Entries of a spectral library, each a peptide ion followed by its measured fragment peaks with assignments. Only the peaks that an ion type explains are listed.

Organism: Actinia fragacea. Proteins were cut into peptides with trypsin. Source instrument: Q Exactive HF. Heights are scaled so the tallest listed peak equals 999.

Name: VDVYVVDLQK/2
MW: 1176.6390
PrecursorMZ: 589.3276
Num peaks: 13
129.102 447 y1-H2O
136.075 546 immonium Y
147.112 302 y1
187.107 295 a2
215.102 999 b2
275.170 177 y2
314.170 499 b3
388.254 255 y3
477.232 273 b4
503.280 204 y4
602.348 435 y5
701.418 592 y6
864.482 632 y7
Confidence: 99%

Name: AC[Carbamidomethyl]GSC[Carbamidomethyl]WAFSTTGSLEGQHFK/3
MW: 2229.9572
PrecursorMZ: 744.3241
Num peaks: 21
120.080 633 immonium F
129.102 226 y1-H2O
133.042 150 immonium C(cam)
147.112 136 y1
204.080 224 a2
215.138 202 internal-LE-CO
232.074 999 b2
243.133 331 internal-LE
294.179 180 y2
305.090 129 internal-C[Carbamidomethyl]GS
431.237 204 y3
616.316 436 y5
755.362 240 y14^2
858.440 150 y7
945.469 224 y8
1002.492 502 y9
1103.539 300 y10
1291.621 325 y12
1438.680 262 y13
1509.720 170 y14
1510.725 192 y14 iso1
Confidence: 99%

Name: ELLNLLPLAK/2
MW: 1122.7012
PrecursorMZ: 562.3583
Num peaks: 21
102.055 92 a1
129.102 169 y1-H2O
130.086 93 y1-NH3
147.112 197 y1
200.138 104 y2-H2O
211.143 110 internal-LP
215.138 679 a2
218.149 169 y2
225.122 86 b2-H2O
228.134 211 internal-LN
243.133 301 b2
282.181 161 internal-PLA
338.206 82 b3-H2O
341.217 171 internal-LLN
428.285 999 y4
452.247 94 b4-H2O
541.369 334 y5
565.334 116 b5-H2O
654.450 170 y6
768.490 190 y7
881.575 153 y8
Confidence: 99%

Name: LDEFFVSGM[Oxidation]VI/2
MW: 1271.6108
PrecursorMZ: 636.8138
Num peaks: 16
120.080 395 immonium F
132.101 444 y1
201.122 339 a2
229.117 679 b2
231.169 391 y2
292.094 999 internal-SGM[Oxidation]
304.130 129 internal-GM[Oxidation]V
358.159 452 b3
378.204 96 y3
391.162 749 internal-VSGM[Oxidation]
392.142 454 internal-DEF
424.184 139 internal-EFF
458.258 92 y5-CH4SO
505.225 190 b4
539.209 180 internal-DEFF
652.294 187 b5
Confidence: 99%